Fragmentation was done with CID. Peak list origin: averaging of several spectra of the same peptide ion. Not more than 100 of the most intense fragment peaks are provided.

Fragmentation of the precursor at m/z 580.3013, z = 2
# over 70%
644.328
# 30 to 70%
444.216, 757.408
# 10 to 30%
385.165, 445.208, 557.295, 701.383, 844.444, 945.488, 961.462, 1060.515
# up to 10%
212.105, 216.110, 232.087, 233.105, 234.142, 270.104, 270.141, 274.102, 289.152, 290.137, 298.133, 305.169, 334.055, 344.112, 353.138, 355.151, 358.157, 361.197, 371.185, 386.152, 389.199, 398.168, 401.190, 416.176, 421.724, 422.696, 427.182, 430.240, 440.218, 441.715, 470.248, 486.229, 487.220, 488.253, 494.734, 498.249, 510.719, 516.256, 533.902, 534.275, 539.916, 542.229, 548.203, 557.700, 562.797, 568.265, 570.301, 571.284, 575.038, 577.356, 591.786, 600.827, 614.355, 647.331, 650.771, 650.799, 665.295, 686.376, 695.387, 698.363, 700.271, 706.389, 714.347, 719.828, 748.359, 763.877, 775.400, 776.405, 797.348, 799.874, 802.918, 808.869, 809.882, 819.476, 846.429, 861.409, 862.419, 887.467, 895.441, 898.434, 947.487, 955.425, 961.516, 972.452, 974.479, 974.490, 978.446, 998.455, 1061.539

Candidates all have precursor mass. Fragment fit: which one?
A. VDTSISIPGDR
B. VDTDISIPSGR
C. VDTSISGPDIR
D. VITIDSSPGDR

Answer: A, VDTSISIPGDR. For the b and y ions, the match counts are 9 for A, 3 for B, 7 for C and 3 for D.

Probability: 99%
Explained peaks:
internal PGD 270.104
y2 290.137
b3-H2O 298.133
b4-H2O 385.165
internal TSIS 389.199
y4-NH3 427.182
y4 444.216
b5-H2O 498.249
b5 516.256
y5 557.295
p-H2O²⁺ 571.284
y6 644.328
b7-H2O 698.363
y7 757.408
y8 844.444
y9 945.488
y10 1060.515